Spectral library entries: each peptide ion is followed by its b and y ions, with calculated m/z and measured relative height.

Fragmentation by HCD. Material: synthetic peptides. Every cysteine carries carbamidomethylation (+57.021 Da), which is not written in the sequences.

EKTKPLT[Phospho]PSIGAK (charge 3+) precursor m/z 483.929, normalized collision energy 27
147.113 29 y1
218.150 4 y2
258.145 6 b2
275.171 10 y3
286.674 30 y6^2
388.255 6 y4
475.287 6 y5
482.249 36 y9^2
546.297 11 y10^2
572.340 100 y6
596.820 43 y11^2
660.868 3 y12^2
753.354 3 y7
963.491 25 y9

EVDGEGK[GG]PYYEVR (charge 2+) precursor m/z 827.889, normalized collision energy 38
175.119 12 y1
229.118 2 b2
274.187 18 y2
403.230 5 y3
413.708 2 y6^2
530.209 1 b5
566.293 6 y4
729.357 5 y5
826.409 100 y6
1068.547 6 y7
1125.569 22 y8
1254.611 3 y9
1311.633 9 y10
1426.660 8 y11